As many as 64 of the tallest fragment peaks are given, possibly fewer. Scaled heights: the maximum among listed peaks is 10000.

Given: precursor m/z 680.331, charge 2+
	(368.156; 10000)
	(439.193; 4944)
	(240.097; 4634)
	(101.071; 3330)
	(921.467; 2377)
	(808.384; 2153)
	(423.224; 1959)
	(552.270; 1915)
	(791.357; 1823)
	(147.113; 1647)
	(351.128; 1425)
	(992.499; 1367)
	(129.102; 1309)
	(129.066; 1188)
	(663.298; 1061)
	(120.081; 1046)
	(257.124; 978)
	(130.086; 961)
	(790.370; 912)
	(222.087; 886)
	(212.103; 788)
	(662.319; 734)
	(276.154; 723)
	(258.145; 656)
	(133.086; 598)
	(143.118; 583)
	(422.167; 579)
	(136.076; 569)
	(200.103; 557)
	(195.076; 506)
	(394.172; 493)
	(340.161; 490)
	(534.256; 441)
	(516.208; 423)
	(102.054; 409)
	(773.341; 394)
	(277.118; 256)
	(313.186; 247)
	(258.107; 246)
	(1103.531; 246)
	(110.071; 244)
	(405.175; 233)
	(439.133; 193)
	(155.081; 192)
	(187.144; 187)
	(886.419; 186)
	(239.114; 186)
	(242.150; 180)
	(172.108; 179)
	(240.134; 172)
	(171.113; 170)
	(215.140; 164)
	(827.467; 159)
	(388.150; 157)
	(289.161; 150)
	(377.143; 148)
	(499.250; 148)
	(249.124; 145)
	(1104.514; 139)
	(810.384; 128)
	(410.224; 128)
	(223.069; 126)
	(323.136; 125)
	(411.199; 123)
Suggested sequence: [Gln->pyro-Glu]-QQQALQQEFEK, confident
PTMs: cyclisation to pyroglutamate on the N-terminus
Chemical formula: C59H90N16O21
Backbone bonds with an ion: 6 of 10
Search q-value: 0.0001
Interpreted peaks:
y1+	147.11
y2+	276.15
y3+	423.22
y7+	921.47
y8+	992.50
b2+	240.10
b3+	368.16
b4+	439.19
y1-H2O+	129.10
y1-NH3+	130.09
y2-H2O+	258.15
y4-H2O+	534.26
y9-NH3+	1103.53
b2-H2O+	222.09
b2-NH3+	223.07
b3-NH3+	351.13
b4-NH3+	422.17
b6-H2O+	662.32
a2+	212.10
a3+	340.16
a4+	411.20
internal QA-CO	172.11
internal QA	200.10
internal LQ	242.15
internal EF-CO	249.12
internal QQ	257.12
internal QE	258.11
internal EF	277.12
internal QAL	313.19
internal QEF	405.18
internal LQQE	499.25
Imm-Q	101.07
Imm-E	102.05
Imm-F	120.08

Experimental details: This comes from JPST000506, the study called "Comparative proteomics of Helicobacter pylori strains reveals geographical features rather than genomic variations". Recorded for this sample: organism: Helicobacter pylori. For digestion, trypsin was used.